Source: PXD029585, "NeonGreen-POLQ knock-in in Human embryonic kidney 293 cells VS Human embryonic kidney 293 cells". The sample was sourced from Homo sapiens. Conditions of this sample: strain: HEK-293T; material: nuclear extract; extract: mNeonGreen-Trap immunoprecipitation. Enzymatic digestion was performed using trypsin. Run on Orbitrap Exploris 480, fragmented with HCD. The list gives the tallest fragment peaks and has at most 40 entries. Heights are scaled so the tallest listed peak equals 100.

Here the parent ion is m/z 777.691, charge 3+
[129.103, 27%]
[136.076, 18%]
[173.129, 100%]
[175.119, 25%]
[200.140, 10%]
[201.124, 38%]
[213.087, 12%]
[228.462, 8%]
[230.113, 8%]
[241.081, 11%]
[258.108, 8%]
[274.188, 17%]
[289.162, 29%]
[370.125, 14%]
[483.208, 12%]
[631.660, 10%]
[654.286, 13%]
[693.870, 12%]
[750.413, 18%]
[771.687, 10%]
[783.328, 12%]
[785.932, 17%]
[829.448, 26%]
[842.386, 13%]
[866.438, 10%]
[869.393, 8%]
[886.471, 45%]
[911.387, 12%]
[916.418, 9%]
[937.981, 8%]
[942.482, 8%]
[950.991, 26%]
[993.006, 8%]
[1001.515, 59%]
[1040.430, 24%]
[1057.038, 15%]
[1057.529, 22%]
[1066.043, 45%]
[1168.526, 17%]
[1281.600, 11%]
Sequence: QEELMQQYLKEQESYDNR
Confidence in the match: very high
Formula: C98H151N27O37S | Calculated mass: 2330.0485 Da | Intensity explained: 31% | Bond coverage: 10 of 17 | Residues the ladder does not order: Q1-E2, E3-L4, M5-Y8, S14-D16
Explained peaks:
mz,ion
136.076,Y immonium
175.119,y1
230.113,a2
241.081,b2-17
258.108,b2
289.162,y2
370.125,b3-17
483.208,b4-17
654.286,y5
771.687,precursor-18(3+)
783.328,y6
842.386,y13-17(2+)
911.387,y7
916.418,y14(2+)
1040.430,y8
1168.526,y9
1281.600,y10